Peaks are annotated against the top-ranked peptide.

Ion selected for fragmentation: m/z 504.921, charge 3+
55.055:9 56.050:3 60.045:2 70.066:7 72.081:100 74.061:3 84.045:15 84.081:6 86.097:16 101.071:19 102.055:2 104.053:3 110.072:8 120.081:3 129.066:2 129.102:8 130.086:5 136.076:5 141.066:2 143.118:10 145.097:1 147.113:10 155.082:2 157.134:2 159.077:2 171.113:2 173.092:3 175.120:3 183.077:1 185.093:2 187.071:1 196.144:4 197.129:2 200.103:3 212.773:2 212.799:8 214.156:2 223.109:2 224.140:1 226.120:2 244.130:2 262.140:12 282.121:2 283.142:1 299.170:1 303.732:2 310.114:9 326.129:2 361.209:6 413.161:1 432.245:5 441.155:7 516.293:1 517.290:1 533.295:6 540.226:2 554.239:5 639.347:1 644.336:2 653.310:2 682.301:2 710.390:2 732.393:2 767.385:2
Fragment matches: 147.113 y1 | 74.061 y1^2 | 262.140 y2 | 361.209 y3 | 432.245 y4 | 533.295 y5 | 732.393 y7 | 540.226 b5 | 653.310 b6 | 129.102 y1-H2O | 130.086 y1-NH3 | 644.336 y6-NH3 | 244.130 a3 | 143.118 internal-AV-CO | 145.097 internal-TA-CO | 155.082 internal-TA-H2O | 171.113 internal-AV | 173.092 internal-TA | 200.103 internal-QA | 310.114 internal-N[+0.9840]GH | 326.129 internal-GHM | 441.155 internal-N[+0.9840]GHM | 72.081 imm V | 84.045 imm Q-NH3 | 84.081 imm K-NH3 | 86.097 imm L/I | 101.071 imm Q | 104.053 imm M | 110.072 imm H
Peptide: VN[+0.9840]GHMIQAQTAVDK
Confidence: good
Formula: C63H105N19O22S
Explained intensity: 74%
From protein: DUF2508 family protein (FTRO_0070830, A0A3F3HGC7)
Residues: 47-60
Protein's organism: Fructobacillus tropaeoli
Residues whose order the peaks leave open: V1-M5, A8-Q9

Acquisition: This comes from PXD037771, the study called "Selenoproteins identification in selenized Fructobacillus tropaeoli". The sample was sourced from Fructobacillus tropaeoli. The sample: strain: CRL 2034; material: cell-free extract; medium: MRSf; time: 24 h growth; extract: size-exclusion chromatography selenium peak fraction, trypsin digest. The digest was prepared with trypsin. Fragmentation was carried out by HCD, with Q Exactive HF as the instrument.